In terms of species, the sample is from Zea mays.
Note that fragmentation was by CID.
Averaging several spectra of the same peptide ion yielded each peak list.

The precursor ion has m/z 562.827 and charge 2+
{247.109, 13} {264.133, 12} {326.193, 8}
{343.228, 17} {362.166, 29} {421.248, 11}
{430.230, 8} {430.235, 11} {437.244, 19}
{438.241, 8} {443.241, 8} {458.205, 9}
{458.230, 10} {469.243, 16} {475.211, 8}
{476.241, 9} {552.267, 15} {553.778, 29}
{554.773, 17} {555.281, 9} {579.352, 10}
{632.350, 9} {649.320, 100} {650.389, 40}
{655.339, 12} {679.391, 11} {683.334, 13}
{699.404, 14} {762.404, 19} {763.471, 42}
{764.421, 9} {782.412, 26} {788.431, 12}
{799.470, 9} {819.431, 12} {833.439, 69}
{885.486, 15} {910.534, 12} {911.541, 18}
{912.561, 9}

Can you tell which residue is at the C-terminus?
Lysine, K.

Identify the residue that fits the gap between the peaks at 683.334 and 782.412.
A residue mass of 99.068, that of valine (V), matches the observed gap of 99.078.

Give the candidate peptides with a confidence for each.
DVFIAHVPVK
ID confidence: 99%
Next best: none

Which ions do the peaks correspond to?
y_3 = 343.228; b_3 = 362.166; int IAHV = 421.248; int FIAH = 469.243; y_5 = 579.352; y_6 = 650.389; a_6 = 655.339; b_6 = 683.334; y_7 = 763.471; b_7 = 782.412; y_8 = 910.534

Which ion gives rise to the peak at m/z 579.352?
Assignment for m/z 579.352: y_5, i.e. the last 5 residues (HVPVK), charge 1+.

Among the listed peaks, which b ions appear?
b3, b6 and b7.